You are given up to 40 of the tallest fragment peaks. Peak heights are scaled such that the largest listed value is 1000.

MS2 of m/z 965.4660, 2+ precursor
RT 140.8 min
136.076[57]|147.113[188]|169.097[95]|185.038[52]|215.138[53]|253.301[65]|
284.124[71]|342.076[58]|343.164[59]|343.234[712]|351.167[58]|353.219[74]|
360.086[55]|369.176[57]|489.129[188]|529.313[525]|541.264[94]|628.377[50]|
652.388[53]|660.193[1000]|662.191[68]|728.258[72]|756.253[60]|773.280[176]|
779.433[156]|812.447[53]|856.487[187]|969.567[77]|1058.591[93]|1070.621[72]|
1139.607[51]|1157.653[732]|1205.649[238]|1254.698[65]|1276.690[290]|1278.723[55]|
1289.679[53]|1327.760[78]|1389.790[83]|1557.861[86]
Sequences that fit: {"C[+39.9949]SEENGISTLEVVWPVK": 0.70}
Precursor neutral mass: 1928.917 Da
Matched peaks:
m/z 147.11: y1
m/z 215.14: internal TL
m/z 342.08: b3-H2O
m/z 343.23: y3
m/z 360.09: b3
m/z 489.13: b4
m/z 529.31: y4
m/z 628.38: y5
m/z 660.19: b6
m/z 756.25: b7-NH3
m/z 773.28: b7
m/z 856.49: y7
m/z 969.57: y8
m/z 1070.62: y9
m/z 1157.65: y10
m/z 1327.76: y12

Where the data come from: Organism(s): Nematostella vectensis. The digestion used trypsin. These are HCD spectra acquired on Q Exactive.